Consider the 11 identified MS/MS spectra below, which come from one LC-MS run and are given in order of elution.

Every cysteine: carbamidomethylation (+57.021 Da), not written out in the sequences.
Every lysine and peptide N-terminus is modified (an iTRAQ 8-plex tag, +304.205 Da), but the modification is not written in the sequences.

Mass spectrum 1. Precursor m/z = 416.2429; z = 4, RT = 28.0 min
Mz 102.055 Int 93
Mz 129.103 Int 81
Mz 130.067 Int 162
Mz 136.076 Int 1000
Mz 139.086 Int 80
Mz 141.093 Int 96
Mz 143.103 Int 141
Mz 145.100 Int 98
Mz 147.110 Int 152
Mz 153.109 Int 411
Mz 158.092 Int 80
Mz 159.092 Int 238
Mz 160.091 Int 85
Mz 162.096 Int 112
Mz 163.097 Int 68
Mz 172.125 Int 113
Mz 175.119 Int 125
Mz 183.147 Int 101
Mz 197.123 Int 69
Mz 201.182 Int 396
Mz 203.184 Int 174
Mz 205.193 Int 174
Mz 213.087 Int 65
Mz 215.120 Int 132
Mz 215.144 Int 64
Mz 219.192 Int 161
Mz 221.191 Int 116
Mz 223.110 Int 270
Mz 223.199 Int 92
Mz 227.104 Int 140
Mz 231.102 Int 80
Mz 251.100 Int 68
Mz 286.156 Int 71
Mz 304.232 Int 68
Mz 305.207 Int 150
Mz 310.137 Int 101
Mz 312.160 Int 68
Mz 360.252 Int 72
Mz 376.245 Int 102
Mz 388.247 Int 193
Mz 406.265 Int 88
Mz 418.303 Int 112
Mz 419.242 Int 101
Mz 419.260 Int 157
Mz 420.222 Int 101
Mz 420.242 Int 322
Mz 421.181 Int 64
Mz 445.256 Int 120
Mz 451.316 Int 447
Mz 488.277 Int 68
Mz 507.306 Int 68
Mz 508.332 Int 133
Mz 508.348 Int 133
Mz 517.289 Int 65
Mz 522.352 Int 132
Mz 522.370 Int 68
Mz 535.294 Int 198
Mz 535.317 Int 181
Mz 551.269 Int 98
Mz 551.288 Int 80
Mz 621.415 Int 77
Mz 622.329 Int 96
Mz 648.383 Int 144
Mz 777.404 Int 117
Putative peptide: TEIELSYAK
Reliability: 0.99
Intensity explained: 23%; Backbone bonds with an ion: 4 of 8; Source protein: Formin binding protein 1 (FNBP1, A0ABI7YEJ4); Observed mass: 1660.942 Da; Order not shown by the fragments: T1-E2, E4-Y7
Peak identities: 102.055 is imm E, 136.076 is imm Y, 451.316 is y1, 507.306 is a2, 517.289 is b2-18, 522.352 is y2, 535.294 is b2, 648.383 is b3

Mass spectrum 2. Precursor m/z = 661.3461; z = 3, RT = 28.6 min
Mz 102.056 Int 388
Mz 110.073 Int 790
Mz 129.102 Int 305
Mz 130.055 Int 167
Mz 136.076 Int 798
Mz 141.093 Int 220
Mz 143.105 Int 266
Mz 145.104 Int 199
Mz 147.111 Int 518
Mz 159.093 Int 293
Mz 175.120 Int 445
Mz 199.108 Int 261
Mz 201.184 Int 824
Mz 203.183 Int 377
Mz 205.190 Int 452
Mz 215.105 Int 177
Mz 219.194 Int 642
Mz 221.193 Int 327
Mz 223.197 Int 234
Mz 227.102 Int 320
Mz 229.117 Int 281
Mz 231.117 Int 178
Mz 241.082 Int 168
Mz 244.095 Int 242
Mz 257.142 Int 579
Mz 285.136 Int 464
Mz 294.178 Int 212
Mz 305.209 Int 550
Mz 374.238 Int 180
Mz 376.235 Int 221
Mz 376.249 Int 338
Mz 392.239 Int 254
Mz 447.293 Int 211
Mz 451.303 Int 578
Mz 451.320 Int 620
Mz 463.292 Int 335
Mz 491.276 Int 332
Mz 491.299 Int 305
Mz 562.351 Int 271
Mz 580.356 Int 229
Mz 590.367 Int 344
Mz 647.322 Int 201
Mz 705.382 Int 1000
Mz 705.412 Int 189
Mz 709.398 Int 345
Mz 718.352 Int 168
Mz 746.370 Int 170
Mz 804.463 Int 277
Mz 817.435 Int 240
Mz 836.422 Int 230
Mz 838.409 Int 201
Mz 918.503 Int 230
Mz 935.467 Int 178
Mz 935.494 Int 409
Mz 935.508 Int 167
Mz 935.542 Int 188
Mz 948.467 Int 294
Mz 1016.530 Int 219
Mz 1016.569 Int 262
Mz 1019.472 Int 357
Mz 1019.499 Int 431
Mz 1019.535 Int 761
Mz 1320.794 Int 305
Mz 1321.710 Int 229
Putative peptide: WVDVNEPEEEK
Reliability: 0.99
Intensity explained: 24%; Backbone bonds with an ion: 9 of 10; Source protein: Sec16 Sec23-binding domain-containing protein (SEC16A, A0ABI8A5B2); Observed mass: 1981.016 Da; Order not shown by the fragments: P7-E8
Peak identities: 102.056 is imm E, 159.093 is imm W, 451.320 is y1, 463.292 is a1, 491.299 is b1, 562.351 is y2-18, 580.356 is y2, 590.367 is b2, 705.382 is b3, 709.398 is y3, 746.370 is y10(2+), 804.463 is b4, 918.503 is b5, 935.494 is y5

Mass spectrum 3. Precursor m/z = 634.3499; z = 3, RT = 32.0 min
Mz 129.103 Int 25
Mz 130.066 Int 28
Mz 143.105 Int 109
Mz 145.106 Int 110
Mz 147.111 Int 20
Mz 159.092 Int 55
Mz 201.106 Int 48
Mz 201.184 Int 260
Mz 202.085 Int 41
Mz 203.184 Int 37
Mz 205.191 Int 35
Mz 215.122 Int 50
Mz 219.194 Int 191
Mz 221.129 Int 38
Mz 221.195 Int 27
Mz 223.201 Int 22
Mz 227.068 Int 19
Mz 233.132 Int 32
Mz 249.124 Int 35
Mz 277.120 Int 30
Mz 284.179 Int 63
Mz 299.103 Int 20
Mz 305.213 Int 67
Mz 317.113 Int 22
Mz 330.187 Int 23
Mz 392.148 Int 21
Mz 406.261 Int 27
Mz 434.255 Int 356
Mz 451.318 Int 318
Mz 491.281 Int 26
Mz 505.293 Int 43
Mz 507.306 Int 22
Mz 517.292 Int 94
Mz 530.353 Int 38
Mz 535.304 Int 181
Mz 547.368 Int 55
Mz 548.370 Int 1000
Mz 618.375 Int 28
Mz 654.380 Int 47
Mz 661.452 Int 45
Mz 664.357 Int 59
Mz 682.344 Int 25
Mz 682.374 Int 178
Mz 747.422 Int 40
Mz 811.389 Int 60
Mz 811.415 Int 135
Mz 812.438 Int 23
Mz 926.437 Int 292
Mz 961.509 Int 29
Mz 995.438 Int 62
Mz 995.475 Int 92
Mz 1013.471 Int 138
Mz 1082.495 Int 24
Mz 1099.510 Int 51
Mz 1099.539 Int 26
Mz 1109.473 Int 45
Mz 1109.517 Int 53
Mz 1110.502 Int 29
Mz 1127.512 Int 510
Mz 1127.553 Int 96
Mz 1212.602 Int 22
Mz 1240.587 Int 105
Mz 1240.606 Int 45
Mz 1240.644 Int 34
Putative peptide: ETFEDSNLIPK
Reliability: 0.99
Intensity explained: 65%; Backbone bonds with an ion: 10 of 10; Source protein: Asparagine synthetase [glutamine-hydrolyzing] (ASNS, A0ABI7WFS0); Observed mass: 1900.028 Da; Order not shown by the fragments: none
Peak identities: 221.129 is int. TF-28, 249.124 is int. TF, 277.120 is int. FE, 305.213 is intact tag, 392.148 is int. FED, 406.261 is a1, 434.255 is b1, 451.318 is y1, 507.306 is a2, 517.292 is b2-18, 535.304 is b2, 548.370 is y2, 654.380 is a3, 661.452 is y3, 664.357 is b3-18, 682.374 is b3, 811.415 is b4, 926.437 is b5, 995.475 is b6-18, 1013.471 is b6, 1109.517 is b7-18, 1110.502 is b7-17, 1127.512 is b7, 1212.602 is a8, 1240.606 is b8

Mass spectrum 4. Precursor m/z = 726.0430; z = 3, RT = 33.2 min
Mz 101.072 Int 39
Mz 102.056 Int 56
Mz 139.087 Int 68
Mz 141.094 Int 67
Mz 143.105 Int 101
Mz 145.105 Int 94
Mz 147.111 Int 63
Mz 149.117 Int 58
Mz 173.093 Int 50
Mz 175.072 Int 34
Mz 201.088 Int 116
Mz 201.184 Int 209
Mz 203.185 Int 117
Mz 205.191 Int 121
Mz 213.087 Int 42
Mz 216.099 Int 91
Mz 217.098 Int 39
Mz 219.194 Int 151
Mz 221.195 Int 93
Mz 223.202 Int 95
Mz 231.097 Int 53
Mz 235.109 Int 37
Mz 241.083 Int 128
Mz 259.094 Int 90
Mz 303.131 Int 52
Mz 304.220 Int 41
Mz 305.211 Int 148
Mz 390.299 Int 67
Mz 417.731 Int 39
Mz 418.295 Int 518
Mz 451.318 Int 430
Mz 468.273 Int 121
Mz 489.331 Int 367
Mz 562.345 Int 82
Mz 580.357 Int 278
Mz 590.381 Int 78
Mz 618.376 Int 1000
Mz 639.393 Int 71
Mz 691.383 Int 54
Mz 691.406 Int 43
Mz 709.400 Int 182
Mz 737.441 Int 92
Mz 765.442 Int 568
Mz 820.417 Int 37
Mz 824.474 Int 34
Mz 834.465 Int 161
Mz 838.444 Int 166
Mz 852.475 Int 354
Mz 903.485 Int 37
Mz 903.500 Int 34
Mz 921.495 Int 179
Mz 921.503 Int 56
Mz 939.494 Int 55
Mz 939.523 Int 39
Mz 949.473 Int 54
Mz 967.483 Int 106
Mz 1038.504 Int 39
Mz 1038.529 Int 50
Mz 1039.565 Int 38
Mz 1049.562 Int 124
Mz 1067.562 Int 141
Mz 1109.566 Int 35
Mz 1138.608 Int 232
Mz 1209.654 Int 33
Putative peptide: LAEFSSQAAEEEEK
Reliability: 0.99
Intensity explained: 76%; Backbone bonds with an ion: 13 of 13; Source protein: Myosin heavy chain 14 (MYH14, A0ABI8A7B1); Observed mass: 2175.107 Da; Order not shown by the fragments: none
Peak identities: 101.072 is imm Q, 102.056 is imm E, 173.093 is int. AE-28, 175.072 is int. SS, 201.088 is int. AE, 216.099 is int. SQ, 217.098 is int. FS-18, 231.097 is int. EE-28, 235.109 is int. FS, 241.083 is int. EE-18, 259.094 is int. EE, 303.131 is int. SSQ, 305.211 is intact tag, 390.299 is a1, 418.295 is b1, 451.318 is y1, 489.331 is b2, 562.345 is y2-18, 580.357 is y2, 590.381 is a3, 618.376 is b3, 691.383 is y3-18, 709.400 is y3, 765.442 is b4, 834.465 is b5-18, 838.444 is y4, 852.475 is b5, 921.495 is b6-18, 939.523 is b6, 949.473 is y5-18, 967.483 is y5, 1038.529 is y6, 1039.565 is a7, 1049.562 is b7-18, 1067.562 is b7, 1109.566 is y7, 1138.608 is b8, 1209.654 is b9

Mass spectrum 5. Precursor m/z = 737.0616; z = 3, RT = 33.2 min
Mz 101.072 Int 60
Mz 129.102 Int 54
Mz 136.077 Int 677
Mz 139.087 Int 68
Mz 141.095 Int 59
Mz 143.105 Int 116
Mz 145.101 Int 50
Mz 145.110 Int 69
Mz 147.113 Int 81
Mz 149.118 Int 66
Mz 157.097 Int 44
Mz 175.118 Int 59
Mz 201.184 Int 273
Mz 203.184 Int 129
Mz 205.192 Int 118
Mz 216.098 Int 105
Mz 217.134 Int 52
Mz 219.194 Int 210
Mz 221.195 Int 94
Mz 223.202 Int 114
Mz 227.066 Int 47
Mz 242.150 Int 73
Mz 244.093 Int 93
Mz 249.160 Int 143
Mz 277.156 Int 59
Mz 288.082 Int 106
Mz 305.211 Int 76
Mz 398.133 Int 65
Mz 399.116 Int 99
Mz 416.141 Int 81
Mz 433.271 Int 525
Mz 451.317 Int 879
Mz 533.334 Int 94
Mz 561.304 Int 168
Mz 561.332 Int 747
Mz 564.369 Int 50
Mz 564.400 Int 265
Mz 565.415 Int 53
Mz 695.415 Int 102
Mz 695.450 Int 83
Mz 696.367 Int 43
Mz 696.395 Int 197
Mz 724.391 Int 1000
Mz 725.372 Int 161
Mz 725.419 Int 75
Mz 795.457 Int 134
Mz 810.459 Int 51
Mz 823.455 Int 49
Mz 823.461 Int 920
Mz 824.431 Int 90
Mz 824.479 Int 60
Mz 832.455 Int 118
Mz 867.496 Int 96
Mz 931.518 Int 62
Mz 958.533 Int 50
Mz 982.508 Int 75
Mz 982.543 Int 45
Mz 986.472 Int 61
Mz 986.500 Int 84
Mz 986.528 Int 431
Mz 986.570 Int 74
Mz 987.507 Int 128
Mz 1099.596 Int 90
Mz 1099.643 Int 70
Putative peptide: QQYVYLQDGDMIK
Reliability: 0.99
Intensity explained: 67%; Backbone bonds with an ion: 12 of 12; Source protein: Endoribonuclease LACTB2 (LACTB2, A0ABI7W6X0); Observed mass: 2208.163 Da; Order not shown by the fragments: none
Peak identities: 101.072 is imm Q, 136.077 is imm Y, 216.098 is int. QD-28, 242.150 is int. LQ, 244.093 is int. QD, 249.160 is int. YL-28, 277.156 is int. YL, 288.082 is int. DGD, 305.211 is intact tag, 416.141 is int. QDGD, 433.271 is b1, 451.317 is y1, 533.334 is a2, 561.332 is b2, 564.400 is y2, 695.450 is y3, 696.395 is a3, 724.391 is b3, 810.459 is y4, 823.461 is b4, 867.496 is y5, 958.533 is a5, 982.508 is y6, 986.528 is b5, 1099.596 is b6

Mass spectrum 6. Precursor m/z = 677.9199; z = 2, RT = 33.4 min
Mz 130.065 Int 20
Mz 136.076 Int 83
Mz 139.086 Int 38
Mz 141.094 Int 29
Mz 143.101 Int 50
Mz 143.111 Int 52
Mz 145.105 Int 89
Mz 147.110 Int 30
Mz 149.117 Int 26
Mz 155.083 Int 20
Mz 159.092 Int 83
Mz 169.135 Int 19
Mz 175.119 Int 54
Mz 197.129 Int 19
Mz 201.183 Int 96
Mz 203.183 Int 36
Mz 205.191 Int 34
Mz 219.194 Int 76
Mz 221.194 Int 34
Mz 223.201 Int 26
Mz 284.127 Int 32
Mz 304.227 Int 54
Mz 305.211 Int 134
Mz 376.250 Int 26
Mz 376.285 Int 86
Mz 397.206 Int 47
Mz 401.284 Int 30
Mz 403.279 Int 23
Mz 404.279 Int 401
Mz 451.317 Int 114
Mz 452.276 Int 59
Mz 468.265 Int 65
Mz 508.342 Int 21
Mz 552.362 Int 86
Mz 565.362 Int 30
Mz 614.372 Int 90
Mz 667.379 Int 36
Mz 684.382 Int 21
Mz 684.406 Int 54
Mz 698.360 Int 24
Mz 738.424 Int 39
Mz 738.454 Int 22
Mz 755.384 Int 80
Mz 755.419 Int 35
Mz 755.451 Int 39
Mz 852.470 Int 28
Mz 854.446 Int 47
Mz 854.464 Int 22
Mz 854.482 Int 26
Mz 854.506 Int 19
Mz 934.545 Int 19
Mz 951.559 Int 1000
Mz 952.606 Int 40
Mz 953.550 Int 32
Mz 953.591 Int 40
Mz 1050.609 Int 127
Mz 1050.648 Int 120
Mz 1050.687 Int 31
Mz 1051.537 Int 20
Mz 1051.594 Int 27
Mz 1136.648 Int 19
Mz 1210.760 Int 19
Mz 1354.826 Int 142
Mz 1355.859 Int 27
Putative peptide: VPVAPGELLR
Reliability: 0.99
Intensity explained: 49%; Backbone bonds with an ion: 6 of 9; Source protein: Epiplakin 1 (EPPK1, A0ABI7VST6); Observed mass: 1353.825 Da; Order not shown by the fragments: P5-E7
Peak identities: 175.119 is y1, 197.129 is int. PV, 305.211 is intact tag, 376.285 is a1, 397.206 is int. PGEL, 401.284 is y3, 404.279 is b1, 667.379 is y6-17, 684.406 is y6, 738.424 is y7-17, 755.451 is y7, 854.506 is y8, 934.545 is y9-17, 951.559 is y9, 1354.826 is p

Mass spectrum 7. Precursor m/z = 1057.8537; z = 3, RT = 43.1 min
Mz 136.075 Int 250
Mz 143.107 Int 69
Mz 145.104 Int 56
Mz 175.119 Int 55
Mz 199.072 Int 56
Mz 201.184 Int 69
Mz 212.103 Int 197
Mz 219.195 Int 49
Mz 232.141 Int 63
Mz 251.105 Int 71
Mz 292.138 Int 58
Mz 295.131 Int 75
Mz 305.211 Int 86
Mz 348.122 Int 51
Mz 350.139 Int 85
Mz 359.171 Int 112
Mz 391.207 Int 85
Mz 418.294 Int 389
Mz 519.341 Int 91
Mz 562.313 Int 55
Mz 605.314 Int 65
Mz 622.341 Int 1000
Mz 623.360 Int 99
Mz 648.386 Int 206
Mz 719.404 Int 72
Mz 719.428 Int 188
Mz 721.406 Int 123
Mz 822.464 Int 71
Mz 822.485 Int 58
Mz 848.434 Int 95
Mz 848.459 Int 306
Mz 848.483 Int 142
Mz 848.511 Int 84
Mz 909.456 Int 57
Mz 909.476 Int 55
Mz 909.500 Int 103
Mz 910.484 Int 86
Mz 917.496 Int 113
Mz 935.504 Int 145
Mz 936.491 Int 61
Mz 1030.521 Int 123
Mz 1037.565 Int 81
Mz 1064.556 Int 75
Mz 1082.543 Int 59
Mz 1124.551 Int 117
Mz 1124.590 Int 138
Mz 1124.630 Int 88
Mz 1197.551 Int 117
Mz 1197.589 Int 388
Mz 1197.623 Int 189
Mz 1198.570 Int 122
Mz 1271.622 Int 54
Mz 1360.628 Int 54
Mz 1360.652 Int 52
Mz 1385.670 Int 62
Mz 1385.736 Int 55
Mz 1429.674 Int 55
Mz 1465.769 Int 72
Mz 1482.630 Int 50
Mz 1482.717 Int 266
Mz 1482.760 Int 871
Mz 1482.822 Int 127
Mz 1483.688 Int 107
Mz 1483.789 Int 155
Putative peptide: LTEAESFDYSEIPNFSQSTVPGHVGR
Reliability: 0.99
Intensity explained: 64%; Backbone bonds with an ion: 18 of 25; Source protein: Purine nucleoside phosphorylase (PNP, A0ABI7XWD4); Observed mass: 3170.539 Da; Order not shown by the fragments: F7-D8, S10-I12, N14-F15, P21-V24
Peak identities: 136.075 is imm Y, 175.119 is y1, 212.103 is int. PN, 232.141 is y2, 251.105 is int. YS, 292.138 is int. PGH, 305.211 is intact tag, 359.171 is int. PNF, 391.207 is int. VPGH, 418.294 is b1, 519.341 is b2, 605.314 is y6-17, 622.341 is y6, 648.386 is b3, 719.428 is b4, 721.406 is y7, 822.464 is y8, 848.459 is b5, 909.500 is y9, 917.496 is b6-18, 935.504 is b6, 1037.565 is y10, 1064.556 is b7-18, 1124.590 is y11, 1197.589 is b8, 1360.652 is b9, 1385.670 is y13, 1429.674 is b10-18, 1482.760 is y14

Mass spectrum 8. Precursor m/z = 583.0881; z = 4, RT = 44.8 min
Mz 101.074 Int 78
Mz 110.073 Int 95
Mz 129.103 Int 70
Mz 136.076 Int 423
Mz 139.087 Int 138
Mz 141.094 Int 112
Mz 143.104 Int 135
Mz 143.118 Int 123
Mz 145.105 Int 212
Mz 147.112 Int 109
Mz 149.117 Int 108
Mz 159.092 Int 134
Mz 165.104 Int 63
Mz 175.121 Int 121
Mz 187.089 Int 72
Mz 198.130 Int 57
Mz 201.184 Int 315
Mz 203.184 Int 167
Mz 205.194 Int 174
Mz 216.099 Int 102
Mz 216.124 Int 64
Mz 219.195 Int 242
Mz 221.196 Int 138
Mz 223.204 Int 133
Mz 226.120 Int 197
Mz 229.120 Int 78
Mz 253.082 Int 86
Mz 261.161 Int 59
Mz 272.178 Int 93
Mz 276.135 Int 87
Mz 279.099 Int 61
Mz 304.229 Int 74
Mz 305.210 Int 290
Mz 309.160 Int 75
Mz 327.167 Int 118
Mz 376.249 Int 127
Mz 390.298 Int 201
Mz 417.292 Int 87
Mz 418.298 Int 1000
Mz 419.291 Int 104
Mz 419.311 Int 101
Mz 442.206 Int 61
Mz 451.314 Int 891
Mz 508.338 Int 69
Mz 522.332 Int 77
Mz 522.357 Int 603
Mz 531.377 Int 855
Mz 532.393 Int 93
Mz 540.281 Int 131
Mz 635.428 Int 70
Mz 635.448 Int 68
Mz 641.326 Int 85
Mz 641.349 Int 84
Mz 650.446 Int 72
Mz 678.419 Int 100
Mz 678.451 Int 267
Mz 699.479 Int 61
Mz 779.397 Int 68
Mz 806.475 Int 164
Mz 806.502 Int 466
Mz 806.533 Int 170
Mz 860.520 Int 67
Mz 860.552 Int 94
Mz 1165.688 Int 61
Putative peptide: ILFQPQTNVYDALAK
Reliability: 0.99
Intensity explained: 52%; Backbone bonds with an ion: 7 of 14; Source protein: SEC24 homolog D, COPII coat complex component (SEC24D, A0ABI7XND6); Observed mass: 2328.323 Da; Order not shown by the fragments: P5-A12
Peak identities: 136.076 is imm Y, 216.099 is int. TN, 226.120 is int. QP, 261.161 is int. LF, 276.135 is int. FQ, 279.099 is int. YD, 327.167 is int. PQT, 390.298 is a1, 418.298 is b1, 451.314 is y1, 522.357 is y2, 531.377 is b2, 540.281 is int. PQTNV, 635.448 is y3, 641.349 is y9-17(2+), 650.446 is a3, 678.451 is b3, 806.502 is b4

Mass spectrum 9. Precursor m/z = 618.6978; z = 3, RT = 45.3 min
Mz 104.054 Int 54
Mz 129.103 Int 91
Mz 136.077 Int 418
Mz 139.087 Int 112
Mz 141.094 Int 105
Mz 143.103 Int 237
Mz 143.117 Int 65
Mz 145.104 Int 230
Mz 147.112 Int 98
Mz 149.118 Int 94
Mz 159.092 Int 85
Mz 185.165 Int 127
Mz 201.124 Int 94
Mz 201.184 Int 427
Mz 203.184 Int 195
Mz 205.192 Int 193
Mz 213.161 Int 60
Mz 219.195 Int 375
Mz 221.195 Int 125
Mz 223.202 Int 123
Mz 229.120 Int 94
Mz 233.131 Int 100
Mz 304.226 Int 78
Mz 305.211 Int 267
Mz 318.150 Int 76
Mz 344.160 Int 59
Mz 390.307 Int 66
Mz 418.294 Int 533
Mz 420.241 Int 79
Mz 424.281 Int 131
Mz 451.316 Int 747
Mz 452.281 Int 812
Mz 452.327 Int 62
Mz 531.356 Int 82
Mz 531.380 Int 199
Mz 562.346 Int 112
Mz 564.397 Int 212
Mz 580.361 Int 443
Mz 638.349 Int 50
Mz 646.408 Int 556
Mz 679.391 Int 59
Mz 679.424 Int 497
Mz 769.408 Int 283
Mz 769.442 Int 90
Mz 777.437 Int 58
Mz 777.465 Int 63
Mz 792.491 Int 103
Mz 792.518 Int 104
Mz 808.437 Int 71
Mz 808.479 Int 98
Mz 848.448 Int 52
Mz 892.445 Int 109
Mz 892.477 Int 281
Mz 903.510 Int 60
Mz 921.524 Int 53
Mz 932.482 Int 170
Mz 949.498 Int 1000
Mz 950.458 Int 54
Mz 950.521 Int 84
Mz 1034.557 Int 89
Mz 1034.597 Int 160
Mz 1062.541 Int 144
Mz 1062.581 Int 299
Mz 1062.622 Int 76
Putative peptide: LLDMDGIIVEK
Reliability: 0.99
Intensity explained: 46%; Backbone bonds with an ion: 9 of 10; Source protein: Eukaryotic translation initiation factor 3 subunit A (EIF3A, A0ABI7WQT7); Observed mass: 1853.072 Da; Order not shown by the fragments: M4-D5
Peak identities: 104.054 is imm M, 185.165 is int. IV-28, 201.124 is int. LD-28, 213.161 is int. IV, 229.120 is int. LD, 305.211 is intact tag, 390.307 is a1, 418.294 is b1, 451.316 is y1, 531.380 is b2, 562.346 is y2-18, 580.361 is y2, 646.408 is b3, 679.424 is y3, 792.518 is y4, 892.477 is b5, 949.498 is b6, 1062.581 is b7

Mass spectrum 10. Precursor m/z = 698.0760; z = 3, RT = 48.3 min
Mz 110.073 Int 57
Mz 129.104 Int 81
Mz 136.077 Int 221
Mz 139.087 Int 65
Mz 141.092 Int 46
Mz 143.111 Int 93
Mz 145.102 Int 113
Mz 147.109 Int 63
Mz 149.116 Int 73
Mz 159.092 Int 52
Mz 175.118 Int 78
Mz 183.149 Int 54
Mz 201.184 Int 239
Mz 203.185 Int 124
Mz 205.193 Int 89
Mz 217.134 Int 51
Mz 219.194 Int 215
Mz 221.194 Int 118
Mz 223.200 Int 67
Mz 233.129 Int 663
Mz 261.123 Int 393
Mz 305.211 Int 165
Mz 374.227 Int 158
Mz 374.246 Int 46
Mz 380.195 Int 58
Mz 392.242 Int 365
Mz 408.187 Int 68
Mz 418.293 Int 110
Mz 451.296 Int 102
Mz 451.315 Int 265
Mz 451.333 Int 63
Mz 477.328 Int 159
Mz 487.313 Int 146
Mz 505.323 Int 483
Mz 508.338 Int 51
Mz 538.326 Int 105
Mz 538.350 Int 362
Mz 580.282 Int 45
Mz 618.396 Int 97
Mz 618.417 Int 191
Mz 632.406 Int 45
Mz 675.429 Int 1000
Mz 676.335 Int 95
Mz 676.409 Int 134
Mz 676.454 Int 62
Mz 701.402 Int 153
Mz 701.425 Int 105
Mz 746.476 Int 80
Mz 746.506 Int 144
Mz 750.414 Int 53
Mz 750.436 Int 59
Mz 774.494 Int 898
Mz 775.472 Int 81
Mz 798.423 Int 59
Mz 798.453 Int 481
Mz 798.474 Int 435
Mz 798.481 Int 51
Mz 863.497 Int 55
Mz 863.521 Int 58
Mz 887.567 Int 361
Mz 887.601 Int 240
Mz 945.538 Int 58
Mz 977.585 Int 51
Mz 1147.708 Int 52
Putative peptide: SIIGVIPYFPYSK
Reliability: 0.99
Intensity explained: 59%; Backbone bonds with an ion: 11 of 12; Source protein: Phosphoribosyl pyrophosphate synthase-associated protein 2 (PRPSAP2, A0ABI7Y1N2); Observed mass: 2091.206 Da; Order not shown by the fragments: P7-Y8
Peak identities: 136.077 is imm Y, 233.129 is int. PY-28, 261.123 is int. PY, 305.211 is intact tag, 392.242 is b1, 451.315 is y1, 477.328 is a2, 487.313 is b2-18, 505.323 is b2, 538.350 is y2, 618.417 is b3, 675.429 is b4, 701.425 is y3, 746.506 is a5, 774.494 is b5, 798.474 is y4, 887.601 is b6, 945.538 is y5, 1147.708 is b8

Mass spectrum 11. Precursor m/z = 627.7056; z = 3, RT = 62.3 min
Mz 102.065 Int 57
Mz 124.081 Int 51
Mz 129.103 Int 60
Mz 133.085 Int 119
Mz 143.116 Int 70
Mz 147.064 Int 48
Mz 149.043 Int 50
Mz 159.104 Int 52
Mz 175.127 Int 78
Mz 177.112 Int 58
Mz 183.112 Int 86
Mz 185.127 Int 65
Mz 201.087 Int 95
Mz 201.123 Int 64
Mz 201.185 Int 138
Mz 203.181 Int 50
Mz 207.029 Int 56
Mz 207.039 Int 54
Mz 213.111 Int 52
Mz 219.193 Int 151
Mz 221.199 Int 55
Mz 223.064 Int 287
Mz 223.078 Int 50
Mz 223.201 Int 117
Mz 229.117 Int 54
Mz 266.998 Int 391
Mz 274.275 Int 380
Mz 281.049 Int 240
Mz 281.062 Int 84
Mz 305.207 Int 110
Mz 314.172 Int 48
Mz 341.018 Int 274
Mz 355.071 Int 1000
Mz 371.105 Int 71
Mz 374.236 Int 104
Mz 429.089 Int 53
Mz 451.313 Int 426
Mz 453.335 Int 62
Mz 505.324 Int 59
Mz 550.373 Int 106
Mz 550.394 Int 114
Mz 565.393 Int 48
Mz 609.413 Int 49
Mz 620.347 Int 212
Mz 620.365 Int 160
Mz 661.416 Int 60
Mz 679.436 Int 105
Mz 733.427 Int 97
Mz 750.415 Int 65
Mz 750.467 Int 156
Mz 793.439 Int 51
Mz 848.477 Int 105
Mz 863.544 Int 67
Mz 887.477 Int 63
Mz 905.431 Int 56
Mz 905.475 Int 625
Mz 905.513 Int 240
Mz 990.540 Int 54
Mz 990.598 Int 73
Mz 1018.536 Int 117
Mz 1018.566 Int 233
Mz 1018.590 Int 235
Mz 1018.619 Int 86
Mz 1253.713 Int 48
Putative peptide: SLDLDGIIAEVK
Reliability: 0.99
Intensity explained: 28%; Backbone bonds with an ion: 10 of 11; Observed mass: 1880.095 Da; Order not shown by the fragments: S1-L2
Peak identities: 314.172 is int. IAE, 451.313 is y1, 505.324 is b2, 550.394 is y2, 620.347 is b3, 661.416 is y3-18, 679.436 is y3, 733.427 is b4, 750.467 is y4, 848.477 is b5, 863.544 is y5, 887.477 is b6-18, 905.475 is b6, 1018.566 is b7

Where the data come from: The sample derives from Felis catus. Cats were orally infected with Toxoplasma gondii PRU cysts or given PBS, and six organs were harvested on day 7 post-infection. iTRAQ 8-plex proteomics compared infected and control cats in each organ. Sample details: time: 7 days post-infection. Enzyme used for proteolysis: trypsin. Instrument: TripleTOF 5600.